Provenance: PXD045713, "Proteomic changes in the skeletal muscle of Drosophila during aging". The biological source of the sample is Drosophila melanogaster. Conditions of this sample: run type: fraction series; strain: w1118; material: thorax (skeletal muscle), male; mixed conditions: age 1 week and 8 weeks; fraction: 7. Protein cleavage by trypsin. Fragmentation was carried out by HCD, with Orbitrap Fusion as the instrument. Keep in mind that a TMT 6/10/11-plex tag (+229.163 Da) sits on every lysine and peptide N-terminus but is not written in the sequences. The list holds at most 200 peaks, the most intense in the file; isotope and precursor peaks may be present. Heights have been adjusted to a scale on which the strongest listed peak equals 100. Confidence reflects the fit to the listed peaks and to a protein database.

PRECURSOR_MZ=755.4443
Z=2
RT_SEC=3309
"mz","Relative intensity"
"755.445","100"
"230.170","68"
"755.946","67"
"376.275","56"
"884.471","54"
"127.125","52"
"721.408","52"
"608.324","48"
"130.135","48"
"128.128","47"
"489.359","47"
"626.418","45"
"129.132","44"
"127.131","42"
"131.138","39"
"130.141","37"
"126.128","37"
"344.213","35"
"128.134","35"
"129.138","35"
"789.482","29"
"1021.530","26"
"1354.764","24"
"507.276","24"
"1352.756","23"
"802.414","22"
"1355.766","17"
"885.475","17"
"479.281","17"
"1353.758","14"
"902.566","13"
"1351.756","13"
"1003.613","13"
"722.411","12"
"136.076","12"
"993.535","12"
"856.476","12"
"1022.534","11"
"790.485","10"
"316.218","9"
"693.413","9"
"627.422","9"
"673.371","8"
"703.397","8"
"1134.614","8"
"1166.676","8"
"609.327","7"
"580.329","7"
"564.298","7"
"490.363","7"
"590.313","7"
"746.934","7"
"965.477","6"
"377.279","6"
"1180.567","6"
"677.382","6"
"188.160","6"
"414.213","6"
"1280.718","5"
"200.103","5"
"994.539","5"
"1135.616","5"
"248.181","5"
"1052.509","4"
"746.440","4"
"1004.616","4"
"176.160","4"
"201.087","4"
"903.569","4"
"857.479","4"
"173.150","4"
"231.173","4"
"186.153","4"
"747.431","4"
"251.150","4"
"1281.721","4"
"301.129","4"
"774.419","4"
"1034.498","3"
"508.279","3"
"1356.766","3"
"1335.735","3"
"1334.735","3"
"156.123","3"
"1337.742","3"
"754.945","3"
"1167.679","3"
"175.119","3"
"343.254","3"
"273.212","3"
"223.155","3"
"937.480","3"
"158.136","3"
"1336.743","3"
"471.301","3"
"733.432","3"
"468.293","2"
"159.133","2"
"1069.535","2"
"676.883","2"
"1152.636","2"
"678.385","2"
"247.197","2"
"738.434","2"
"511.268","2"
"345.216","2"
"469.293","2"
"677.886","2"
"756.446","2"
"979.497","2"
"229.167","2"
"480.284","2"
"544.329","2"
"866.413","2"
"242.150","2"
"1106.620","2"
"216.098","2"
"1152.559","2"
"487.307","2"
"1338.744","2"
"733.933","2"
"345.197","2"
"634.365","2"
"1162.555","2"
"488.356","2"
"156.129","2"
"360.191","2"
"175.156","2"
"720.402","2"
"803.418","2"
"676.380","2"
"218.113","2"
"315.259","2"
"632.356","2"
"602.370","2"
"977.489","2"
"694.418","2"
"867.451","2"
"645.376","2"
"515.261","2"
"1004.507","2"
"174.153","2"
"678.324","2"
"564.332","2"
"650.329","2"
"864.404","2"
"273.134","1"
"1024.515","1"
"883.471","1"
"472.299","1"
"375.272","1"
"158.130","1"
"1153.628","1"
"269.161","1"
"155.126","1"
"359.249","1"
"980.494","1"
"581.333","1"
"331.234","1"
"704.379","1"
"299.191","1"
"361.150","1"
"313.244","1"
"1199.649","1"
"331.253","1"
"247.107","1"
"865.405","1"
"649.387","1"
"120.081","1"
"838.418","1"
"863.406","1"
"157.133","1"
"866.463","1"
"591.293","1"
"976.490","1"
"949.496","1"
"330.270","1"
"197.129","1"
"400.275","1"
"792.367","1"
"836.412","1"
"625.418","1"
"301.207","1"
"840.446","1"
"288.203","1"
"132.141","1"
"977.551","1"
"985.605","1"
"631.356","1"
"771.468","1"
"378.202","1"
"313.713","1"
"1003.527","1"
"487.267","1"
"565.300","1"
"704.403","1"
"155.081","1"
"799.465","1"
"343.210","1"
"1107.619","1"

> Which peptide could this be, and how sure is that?
1. NYTLYHLK - 0.99

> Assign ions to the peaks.
tag reporter 126.128; tag reporter 127.125; tag reporter 127.131; tag reporter 128.128; tag reporter 128.134; tag reporter 129.132; tag reporter 129.138; tag reporter 130.135; tag reporter 130.141; tag reporter 131.138; tag reporter isotope 132.141; imm Y 136.076; HL-CO internal 223.155; intact tag 230.170; intact tag isotope 231.173; HL internal 251.150; YH-CO internal 273.134; YH internal 301.129; a1 316.218; b1 344.213; b1 isotope 345.216; y1-NH3 359.249; YTL-H2O internal 360.191; y1 376.275; y1 isotope 377.279; YTL internal 378.202; LYH internal 414.213; a2 479.281; a2 isotope 480.284; y2 489.359; y2 isotope 490.363; b2 507.276; b2 isotope 508.279; b6++ 511.268; TLYH internal 515.261; a3 580.329; a3 isotope 581.333; b3-H2O 590.313; b3-NH3 591.293; b3 608.324; b3 isotope 609.327; y3 626.418; y3 isotope 627.422; a4 693.413; a4 isotope 694.418; b4-H2O 703.397; b4-NH3 704.379; b4-H2O isotope 704.403; b4 721.408; b4 isotope 722.411; parent-H2O++ 746.440; parent-NH3++ 746.934; parent-NH3++ isotope 747.431; parent++ 755.445; parent++ isotope 755.946; parent++ 2nd isotope 756.446; y4-H2O 771.468; y4 789.482; y4 isotope 790.485; a5 856.476; a5 isotope 857.479; b5-H2O 866.463; b5-NH3 867.451; b5 884.471; b5 isotope 885.475; y5 902.566; y5 isotope 903.569; y6-H2O 985.605; a6 993.535; a6 isotope 994.539; b6-H2O 1003.527; y6 1003.613; b6-NH3 1004.507; y6 isotope 1004.616; b6 1021.530; b6 isotope 1022.534; a7 1106.620; a7 isotope 1107.619; b7 1134.614; b7 isotope 1135.616; y7 1166.676; y7 isotope 1167.679

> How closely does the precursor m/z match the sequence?
The calculated value is m/z 755.4451, and the resulting error is -1.1 ppm.

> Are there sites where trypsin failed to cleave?
Count: 0.

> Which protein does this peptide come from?
LD15586p (l(2)k09913, Q7K274), residues 280 to 287.

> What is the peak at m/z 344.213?
m/z 344.213: b1, the first residue (N), charge 1+.